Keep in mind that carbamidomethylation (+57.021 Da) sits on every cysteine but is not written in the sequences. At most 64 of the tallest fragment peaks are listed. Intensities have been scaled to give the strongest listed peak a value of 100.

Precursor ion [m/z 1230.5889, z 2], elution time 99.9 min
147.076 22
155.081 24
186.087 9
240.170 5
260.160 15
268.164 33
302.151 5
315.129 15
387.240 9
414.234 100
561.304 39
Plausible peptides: {"GQEVFYDYEDKINQAVFPGLQ": "90%"}
Theoretical neutral mass: 2459.1645 Da | Mass error: -0.5 ppm | Intensity explained: 95% | Cleavages seen: 6 of 20 | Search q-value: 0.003 | Protein match: Serine hydroxymethyltransferase (KK1_036495, A0A151RHY4) | Measured neutral mass: 2459.163 Da | Specificity: one end was not made by the enzyme | Order not fixed by the main ion series: G1-Q2, V4-V16, P18-G19
Peak identities: {"414.234": "y4", "561.304": "y5", "268.164": "int. PGL", "155.081": "int. PG", "147.076": "y1", "260.160": "y2", "315.129": "b3", "186.087": "b2", "302.151": "int. FPG"}

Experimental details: The sample was sourced from Cajanus cajan. Cleaved with trypsin. Analysis was carried out on Q Exactive HF.